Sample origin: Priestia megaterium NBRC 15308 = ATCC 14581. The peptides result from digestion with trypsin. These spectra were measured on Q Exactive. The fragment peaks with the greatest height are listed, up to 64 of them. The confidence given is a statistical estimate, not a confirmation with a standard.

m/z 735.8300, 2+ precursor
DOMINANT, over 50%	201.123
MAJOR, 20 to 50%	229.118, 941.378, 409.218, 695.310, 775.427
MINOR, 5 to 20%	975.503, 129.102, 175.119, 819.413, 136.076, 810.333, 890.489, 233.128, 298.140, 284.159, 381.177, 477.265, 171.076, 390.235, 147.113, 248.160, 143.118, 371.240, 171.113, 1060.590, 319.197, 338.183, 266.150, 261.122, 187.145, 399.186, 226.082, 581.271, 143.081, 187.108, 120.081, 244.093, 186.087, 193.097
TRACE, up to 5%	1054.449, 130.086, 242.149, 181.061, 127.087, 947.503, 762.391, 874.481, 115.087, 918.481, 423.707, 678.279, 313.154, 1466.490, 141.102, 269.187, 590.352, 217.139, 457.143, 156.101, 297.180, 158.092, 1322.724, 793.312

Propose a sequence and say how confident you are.
DISTLMDNGDAYR (very high, 99%)

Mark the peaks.
136.076: imm(Y), 158.092: y_1-NH3, 175.119: y_1, 201.123: a_2, 229.118: b_2, 244.093: internal GDA, 298.140: b_3-H2O, 338.183: y_2, 399.186: b_4-H2O, 409.218: y_3, 581.271: y_5, 678.279: y_6-NH3, 695.310: y_6, 793.312: y_7-NH3, 810.333: y_7, 941.378: y_8
Likely interfering peptide: ITRPYMGVGLQDVGQLSAATK, charge 3, m/z 735.73; its peaks: 147.113: y_1, 248.160: y_2, 319.197: y_3, 371.240: b_3, 390.235: y_4, 477.265: y_5, 590.352: y_6, 762.391: b_6, 775.427: y_8, 819.413: b_7, 918.481: b_8, 975.503: b_9